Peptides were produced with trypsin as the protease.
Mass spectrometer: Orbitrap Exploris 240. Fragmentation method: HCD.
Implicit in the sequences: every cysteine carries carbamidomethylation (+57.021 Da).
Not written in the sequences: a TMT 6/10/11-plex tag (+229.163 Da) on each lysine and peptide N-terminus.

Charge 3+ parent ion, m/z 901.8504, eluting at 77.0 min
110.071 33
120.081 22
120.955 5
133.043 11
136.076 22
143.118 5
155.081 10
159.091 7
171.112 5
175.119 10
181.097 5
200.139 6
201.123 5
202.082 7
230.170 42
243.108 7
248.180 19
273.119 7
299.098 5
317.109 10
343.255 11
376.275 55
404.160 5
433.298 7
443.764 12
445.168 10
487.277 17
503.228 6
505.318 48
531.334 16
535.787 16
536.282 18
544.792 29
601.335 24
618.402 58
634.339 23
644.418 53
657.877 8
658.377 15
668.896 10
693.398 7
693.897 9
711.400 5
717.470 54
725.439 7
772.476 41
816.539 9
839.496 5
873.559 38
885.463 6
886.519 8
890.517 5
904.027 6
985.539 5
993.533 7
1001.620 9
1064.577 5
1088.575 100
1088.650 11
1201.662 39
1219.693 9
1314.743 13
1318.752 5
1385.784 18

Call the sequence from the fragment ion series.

Neutral mass 2702.529 Da (precursor m/z 901.8504, 3+).

y series, C-terminal residue first, counted from water plus a proton (19.018):
y1 376.275: +357.257 = K(+229.16)
y2 505.318: +129.043 = E
y3 618.402: +113.084 = L/I
y4 717.470: +99.068 = V
y5 816.539: +99.069 = V
y6 873.559: +57.020 = G
y7 1001.620: +128.061 = Q
y8 1088.650: +87.030 = S
y9 1219.693: +131.043 = M
y10 1318.752: +99.059 = V
What remains between the final y ion and the whole peptide (MH+)? 1384.78 = a stretch of undetermined residues

b series, N-terminal residue first, counted from a proton (1.007):
b1 343.255: +342.248 = L/I with the terminal +229.16
b3 531.334: +188.079 = tentatively G + M, or S + T, order unknown
b4 644.418: +113.084 = L/I
b5 772.476: +128.058 = Q
b6 886.519: +114.043 = N
b8 1088.575: +202.056 = tentatively D + S, order unknown
b9 1201.662: +113.087 = L/I
b10 1314.743: +113.081 = L/I
b11 1385.784: +71.041 = A

These steps get as far as L{188.079}LQN{202.056}LLAVMSQGVVLEK, leaving the gaps open. Each L may be isoleucine.

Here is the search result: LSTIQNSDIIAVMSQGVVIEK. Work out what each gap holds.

Gap 188.079 -> ST (188.080)
Gap 202.056 -> SD (202.059)
Whole peptide: calculated 2702.529 Da, measured 2702.529.

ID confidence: near certain
What each peak is: {"AV-CO internal": 143.12, "AV internal": 171.11, "NS internal": 202.08, "cleaved tag": 230.17, "QN internal": 243.11, "SQG internal": 273.12, "NSD-H2O internal": 299.10, "NSD internal": 317.11, "b(1)": 343.26, "y(1)": 376.28, "MSQG internal": 404.16, "QNSD internal": 445.17, "y(2)": 505.32, "b(3)": 531.33, "y(3)": 618.40, "b(4)": 644.42, "y(4)": 717.47, "b(5)": 772.48, "y(5)": 816.54, "y(6)": 873.56, "b(6)": 886.52, "y(7)": 1001.62, "b(8)": 1088.58, "y(8)": 1088.65, "b(9)": 1201.66, "y(9)": 1219.69, "b(10)": 1314.74, "y(10)": 1318.75, "b(11)": 1385.78}